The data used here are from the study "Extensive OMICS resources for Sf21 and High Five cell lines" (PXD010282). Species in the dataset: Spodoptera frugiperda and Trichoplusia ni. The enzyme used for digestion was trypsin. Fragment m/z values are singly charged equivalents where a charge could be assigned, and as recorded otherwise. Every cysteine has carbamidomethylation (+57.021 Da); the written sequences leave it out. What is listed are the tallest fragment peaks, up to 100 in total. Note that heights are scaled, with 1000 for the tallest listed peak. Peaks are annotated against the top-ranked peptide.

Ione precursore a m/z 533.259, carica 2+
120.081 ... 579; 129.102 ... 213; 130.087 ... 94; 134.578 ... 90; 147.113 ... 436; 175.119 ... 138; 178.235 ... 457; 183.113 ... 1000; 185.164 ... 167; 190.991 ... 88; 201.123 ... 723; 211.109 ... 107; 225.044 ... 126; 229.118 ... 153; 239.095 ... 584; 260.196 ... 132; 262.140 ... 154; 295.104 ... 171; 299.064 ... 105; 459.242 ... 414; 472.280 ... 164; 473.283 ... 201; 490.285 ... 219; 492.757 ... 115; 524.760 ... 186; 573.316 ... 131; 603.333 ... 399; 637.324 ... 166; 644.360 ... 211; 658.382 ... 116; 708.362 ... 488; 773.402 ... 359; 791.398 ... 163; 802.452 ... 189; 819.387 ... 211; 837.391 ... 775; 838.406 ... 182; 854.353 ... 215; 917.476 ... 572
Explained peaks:
147.113	y1
260.196	y2
490.285	y4
637.324	y5
708.362	y6
837.391	y7
229.118	b2
129.102	y1-H2O
130.087	y1-NH3
472.280	y4-H2O
644.360	y6-CH4SO
773.402	y7-CH4SO
819.387	y7-H2O
211.109	b2-H2O
201.123	a2
Proposed peptide: EVEAM(ox)TELK 0.99
Chemical formula: C44H76N10O18S | Calculated mass: 1064.5060 Da | Cleavages seen: 6 of 8 | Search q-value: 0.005 | Organism: Trichoplusia ni | Neutral mass: 1064.503 Da | Order not fixed by the main ion series: E1-V2, T6-E7